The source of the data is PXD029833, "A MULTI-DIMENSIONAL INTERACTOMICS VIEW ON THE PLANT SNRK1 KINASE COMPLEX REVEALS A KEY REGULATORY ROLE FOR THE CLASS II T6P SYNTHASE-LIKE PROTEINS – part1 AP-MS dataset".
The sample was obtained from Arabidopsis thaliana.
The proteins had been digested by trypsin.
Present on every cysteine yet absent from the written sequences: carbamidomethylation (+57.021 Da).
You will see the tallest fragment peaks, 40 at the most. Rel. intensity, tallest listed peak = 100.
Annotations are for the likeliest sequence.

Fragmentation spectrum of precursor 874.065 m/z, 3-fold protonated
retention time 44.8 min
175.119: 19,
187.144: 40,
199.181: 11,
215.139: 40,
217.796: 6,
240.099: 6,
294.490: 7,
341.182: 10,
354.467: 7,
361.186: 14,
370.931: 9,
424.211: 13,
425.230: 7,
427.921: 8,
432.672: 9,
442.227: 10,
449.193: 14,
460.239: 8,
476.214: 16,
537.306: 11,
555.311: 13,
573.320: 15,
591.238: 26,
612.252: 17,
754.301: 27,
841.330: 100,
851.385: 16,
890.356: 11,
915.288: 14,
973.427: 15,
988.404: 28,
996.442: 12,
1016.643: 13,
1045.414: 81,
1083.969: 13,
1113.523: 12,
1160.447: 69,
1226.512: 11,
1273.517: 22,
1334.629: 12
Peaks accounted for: 175.119 = y1, 361.186 = y3, 476.214 = y4, 591.238 = y5, 754.301 = y6, 841.330 = y7, 988.404 = y8, 1045.414 = y9, 1160.447 = y10, 1273.517 = y11, 215.139 = b2, 573.320 = b6, 555.311 = b6-H2O, 187.144 = a2
Proposed peptide: TLISSAITNQGTCLDGFSYDDADR 0.99
Formula: C109H170N30O43S | Calculated mass: 2619.1759 Da | Observed mass: 2619.173 Da | Order not fixed by the main ion series: T1-L2, I3-A6, I7-C13, A22-D23